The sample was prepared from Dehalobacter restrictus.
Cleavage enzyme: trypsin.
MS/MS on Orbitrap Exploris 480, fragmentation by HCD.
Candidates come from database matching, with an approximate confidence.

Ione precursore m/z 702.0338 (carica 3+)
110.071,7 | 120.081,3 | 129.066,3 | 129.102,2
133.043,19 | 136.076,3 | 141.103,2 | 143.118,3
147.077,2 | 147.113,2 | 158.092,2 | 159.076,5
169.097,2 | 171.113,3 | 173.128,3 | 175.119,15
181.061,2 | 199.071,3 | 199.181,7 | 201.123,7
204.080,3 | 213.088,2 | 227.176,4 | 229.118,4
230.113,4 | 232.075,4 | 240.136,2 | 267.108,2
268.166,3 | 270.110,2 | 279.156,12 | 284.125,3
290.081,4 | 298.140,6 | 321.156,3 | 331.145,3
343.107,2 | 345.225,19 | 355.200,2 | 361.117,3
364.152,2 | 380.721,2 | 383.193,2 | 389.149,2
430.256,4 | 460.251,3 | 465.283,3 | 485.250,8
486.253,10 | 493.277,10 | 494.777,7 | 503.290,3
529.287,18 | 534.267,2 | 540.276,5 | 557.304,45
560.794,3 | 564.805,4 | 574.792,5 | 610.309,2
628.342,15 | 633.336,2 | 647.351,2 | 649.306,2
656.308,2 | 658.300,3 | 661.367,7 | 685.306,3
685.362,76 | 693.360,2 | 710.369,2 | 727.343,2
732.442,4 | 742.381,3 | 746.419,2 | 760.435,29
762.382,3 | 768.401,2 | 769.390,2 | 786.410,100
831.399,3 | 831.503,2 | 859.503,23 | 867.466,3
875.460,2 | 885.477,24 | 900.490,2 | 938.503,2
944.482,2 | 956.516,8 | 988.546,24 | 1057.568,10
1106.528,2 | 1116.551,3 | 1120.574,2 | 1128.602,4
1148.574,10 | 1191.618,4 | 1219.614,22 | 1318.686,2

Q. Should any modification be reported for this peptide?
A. Yes. Modification entry: carbamidomethylation on C10.

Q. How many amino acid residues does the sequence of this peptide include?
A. A total of 20 residues.

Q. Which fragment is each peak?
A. y1 at 175.119, y3 at 345.225, y4 at 460.251, y5 at 557.304, y5++ at 279.156, y6 at 628.342, y7 at 685.362, y8 at 786.410, y9 at 885.477, y10 at 956.516, y11 at 1116.551, b2 at 227.176, b4 at 493.277, b6 at 661.367, b7 at 760.435, b7++ at 380.721, b8 at 859.503, b8++ at 430.256, b9 at 988.546, b9++ at 494.777, b10 at 1148.574, b10++ at 574.792, b11 at 1219.614, b11++ at 610.309, b12 at 1318.686, b13++ at 710.369, y1-NH3 at 158.092, y5-NH3 at 540.276, y8-H2O at 768.401, y8-NH3 at 769.390, y9-H2O at 867.466, y10-H2O at 938.503, a2 at 199.181, a4 at 465.283, a7 at 732.442, a8 at 831.503, a10 at 1120.574, a11 at 1191.618, int. GA at 129.066, int. PA-CO at 141.103, int. AV-CO at 143.118, int. TG at 159.076, int. PA at 169.097, int. AV at 171.113, int. VT-CO at 173.128, int. VT at 201.123, int. C[+57.0215]A-CO at 204.080, int. PD at 213.088, int. VE at 229.118, int. TGA at 230.113, int. C[+57.0215]A at 232.075, int. EH at 267.108, int. PAV at 268.166, int. APD at 284.125, int. EC[+57.0215] at 290.081, int. C[+57.0215]AV at 331.145, int. EC[+57.0215]A-H2O at 343.107, int. EC[+57.0215]A at 361.117, int. PDAV at 383.193, int. VEC[+57.0215] at 389.149, int. PAVVEC[+57.0215] at 656.308, immonium H at 110.071, immonium C(cam) at 133.043

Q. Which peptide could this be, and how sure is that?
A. LIEHPAVVEC[+57.0215]AVTGAPDAVR
Assignment confidence: high, 99%

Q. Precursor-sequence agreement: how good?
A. m/z (calc) = 702.0334; error = +0.6 ppm.

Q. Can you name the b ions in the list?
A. b2, b4, b6, b7, b8, b9, b10, b11, b12 and b13.

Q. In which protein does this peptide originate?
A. AMP-binding protein (GQ588_08045, A0A857DJP8), residues 469 to 488.